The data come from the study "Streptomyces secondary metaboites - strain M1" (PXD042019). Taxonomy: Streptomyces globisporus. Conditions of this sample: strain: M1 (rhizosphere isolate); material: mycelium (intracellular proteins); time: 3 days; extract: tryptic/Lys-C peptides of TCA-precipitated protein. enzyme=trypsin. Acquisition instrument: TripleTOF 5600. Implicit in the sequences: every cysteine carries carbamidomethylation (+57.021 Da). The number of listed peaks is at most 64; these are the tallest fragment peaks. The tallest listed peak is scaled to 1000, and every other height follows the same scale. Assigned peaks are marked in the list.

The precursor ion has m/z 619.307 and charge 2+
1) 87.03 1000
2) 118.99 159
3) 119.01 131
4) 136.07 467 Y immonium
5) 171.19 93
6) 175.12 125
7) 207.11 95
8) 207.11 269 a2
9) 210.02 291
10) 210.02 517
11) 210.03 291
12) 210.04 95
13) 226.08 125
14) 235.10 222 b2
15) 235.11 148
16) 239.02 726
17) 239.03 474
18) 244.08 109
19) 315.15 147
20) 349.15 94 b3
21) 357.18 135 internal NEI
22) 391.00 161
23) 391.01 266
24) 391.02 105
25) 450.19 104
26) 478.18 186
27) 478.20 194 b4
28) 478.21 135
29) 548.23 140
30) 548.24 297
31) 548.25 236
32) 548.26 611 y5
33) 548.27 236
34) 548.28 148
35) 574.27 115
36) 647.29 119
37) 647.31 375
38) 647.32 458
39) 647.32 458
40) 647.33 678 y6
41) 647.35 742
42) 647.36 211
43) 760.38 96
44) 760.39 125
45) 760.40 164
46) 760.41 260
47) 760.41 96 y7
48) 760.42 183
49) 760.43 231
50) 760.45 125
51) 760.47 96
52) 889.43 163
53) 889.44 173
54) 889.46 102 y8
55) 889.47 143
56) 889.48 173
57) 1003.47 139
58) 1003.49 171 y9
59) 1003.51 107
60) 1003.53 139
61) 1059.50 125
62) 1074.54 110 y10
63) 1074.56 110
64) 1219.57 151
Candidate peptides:
* YANEIVGANMR	confident
Backbone bonds with an ion: 6 of 10
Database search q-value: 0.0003
Observed mass: 1236.599 Da